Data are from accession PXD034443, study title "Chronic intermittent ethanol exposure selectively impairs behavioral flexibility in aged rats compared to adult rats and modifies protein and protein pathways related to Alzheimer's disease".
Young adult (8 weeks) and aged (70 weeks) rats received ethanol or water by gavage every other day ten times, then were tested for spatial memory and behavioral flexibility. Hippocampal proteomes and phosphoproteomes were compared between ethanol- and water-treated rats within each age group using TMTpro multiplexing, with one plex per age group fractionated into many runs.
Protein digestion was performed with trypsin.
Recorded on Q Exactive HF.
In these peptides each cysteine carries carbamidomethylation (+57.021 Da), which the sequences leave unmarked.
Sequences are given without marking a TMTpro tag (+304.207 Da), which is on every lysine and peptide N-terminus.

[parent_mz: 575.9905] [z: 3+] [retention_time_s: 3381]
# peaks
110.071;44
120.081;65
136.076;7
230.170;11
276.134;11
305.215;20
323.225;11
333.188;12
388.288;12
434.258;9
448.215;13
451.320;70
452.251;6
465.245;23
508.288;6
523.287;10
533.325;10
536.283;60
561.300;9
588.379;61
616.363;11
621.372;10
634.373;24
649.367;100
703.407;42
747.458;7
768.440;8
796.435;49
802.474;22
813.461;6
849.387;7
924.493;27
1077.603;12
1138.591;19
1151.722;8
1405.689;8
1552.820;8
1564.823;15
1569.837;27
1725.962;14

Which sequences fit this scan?
CALFQVDHK, 99%

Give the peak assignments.
b3 649.37, y1 451.32, immonium F 120.08, y2 588.38, b2 536.28, b4 796.44, immonium H 110.07, y3 703.41, b5 924.49, b1 465.25, y4 802.47, tag ion 305.22, b7 1138.59, prec 1725.96, y6 1077.60, internal FQ 276.13, a3 621.37, a4 768.44, a2 508.29
Apparently also in the isolation window: EVTIECQIDGTR, 3+, precursor 575.63. Ions: y3 333.19, y4 448.22, b2 533.33, y5 561.30, b3 634.37, b4 747.46, y7 849.39